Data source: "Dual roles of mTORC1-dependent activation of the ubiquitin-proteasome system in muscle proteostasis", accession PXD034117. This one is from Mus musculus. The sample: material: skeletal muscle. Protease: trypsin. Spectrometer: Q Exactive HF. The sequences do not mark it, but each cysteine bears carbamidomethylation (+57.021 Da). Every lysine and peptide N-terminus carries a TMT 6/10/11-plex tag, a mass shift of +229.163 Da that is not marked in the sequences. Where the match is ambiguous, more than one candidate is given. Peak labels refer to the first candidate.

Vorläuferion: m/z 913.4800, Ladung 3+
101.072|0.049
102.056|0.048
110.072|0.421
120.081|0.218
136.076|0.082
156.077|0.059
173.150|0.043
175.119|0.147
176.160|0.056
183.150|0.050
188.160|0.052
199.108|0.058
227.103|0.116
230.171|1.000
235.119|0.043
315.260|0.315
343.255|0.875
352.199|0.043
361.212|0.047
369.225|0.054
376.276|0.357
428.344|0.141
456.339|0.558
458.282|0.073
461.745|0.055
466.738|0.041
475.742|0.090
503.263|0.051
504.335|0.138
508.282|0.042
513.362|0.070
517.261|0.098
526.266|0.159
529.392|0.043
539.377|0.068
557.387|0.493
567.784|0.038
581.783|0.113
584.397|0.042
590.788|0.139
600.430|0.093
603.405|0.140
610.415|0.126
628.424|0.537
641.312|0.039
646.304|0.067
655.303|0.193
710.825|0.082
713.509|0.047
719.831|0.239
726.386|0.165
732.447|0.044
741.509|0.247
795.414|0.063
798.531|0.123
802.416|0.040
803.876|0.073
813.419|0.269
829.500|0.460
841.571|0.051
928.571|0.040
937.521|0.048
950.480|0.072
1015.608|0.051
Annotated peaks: 101.072 -> immonium Q | 102.056 -> immonium E | 110.072 -> immonium H | 120.081 -> immonium F | 230.171 -> cleaved tag | 361.212 -> b1+ | 376.276 -> y1+ | 466.738 -> b6-H2O++ | 475.742 -> b6++ | 504.335 -> y2+ | 508.282 -> b2+ | 517.261 -> b7-H2O++ | 526.266 -> b7++ | 581.783 -> b8-H2O++ | 590.788 -> b8++ | 603.405 -> y3+ | 646.304 -> b9-H2O++ | 655.303 -> b9++ | 710.825 -> b10-H2O++ | 719.831 -> b10++ | 726.386 -> b4+ | 732.447 -> y4+ | 795.414 -> b5-H2O+ | 803.876 -> b12-H2O++ | 813.419 -> b5+ | 829.500 -> y5+ | 928.571 -> y6+ | 950.480 -> b6+ | 1015.608 -> y7+
Proposed peptide: MFFASHTEEEVSVSVPEVQK
Reliability: 99%
Other possibilities: none
Modifications: only the fixed ones
Share of listed intensity explained: 50%
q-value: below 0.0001
Neutral mass: 2737.418 Da
Residues the ladder does not order: F3-A4, V11-V13